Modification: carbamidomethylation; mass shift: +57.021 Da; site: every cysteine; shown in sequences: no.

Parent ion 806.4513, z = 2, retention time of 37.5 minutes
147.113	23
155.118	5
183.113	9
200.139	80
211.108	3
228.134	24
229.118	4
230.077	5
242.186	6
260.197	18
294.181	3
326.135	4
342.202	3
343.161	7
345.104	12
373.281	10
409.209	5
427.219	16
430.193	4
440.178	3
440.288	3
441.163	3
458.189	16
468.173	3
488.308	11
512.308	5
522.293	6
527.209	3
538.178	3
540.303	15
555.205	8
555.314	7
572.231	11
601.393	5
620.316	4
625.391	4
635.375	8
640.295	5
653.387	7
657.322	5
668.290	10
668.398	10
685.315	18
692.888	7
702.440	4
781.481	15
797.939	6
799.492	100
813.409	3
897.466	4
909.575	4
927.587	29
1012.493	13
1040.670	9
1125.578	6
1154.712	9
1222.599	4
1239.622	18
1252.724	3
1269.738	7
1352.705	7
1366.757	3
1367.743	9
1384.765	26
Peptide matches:
1) NIDDNLKPTIDLLK | 99%
Mods: none | Molecular formula: C71H122N18O24 | Explained intensity: 87% | Bonds covered: 12 of 13 | Protein match: Peptidase U61, LD-carboxypeptidase A (Fjoh_1218, A5FKL7) | Species: Flavobacterium johnsoniae | Observed mass: 1610.888 Da
Peaks accounted for:
mz,ion
147.113,y1
200.139,a2
211.108,b2-17
228.134,b2
229.118,internal ID
230.077,internal DN
242.186,y2-18
260.197,y2
326.135,b3-17
342.202,internal IDL
343.161,b3
345.104,internal DDN
373.281,y3
427.219,internal PTID
430.193,a4
440.178,b4-18
440.288,internal LKPT
441.163,b4-17
458.189,b4
488.308,y4
540.303,internal PTIDL
555.205,b5-17
572.231,b5
601.393,y5
620.316,b11(2+)
635.375,y11(2+)
653.387,internal PTIDLL
657.322,a6
668.290,b6-17
685.315,b6
692.888,y12(2+)
702.440,y6
781.481,y7-18
797.939,p-17(2+)
799.492,y7
813.409,b7
909.575,y8-18
927.587,y8
1040.670,y9
1154.712,y10
1222.599,b11-17
1239.622,b11
1252.724,y11-17
1269.738,y11
1352.705,b12
1366.757,y12-18
1367.743,y12-17
1384.765,y12

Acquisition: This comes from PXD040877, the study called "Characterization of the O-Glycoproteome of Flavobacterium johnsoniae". The biological source of the sample is Flavobacterium johnsoniae UW101. Sample conditions: strain: UW101; extract: SDS-PAGE gel bands, trypsin digest. Enzyme: trypsin. The instrument used was Orbitrap Fusion Lumos.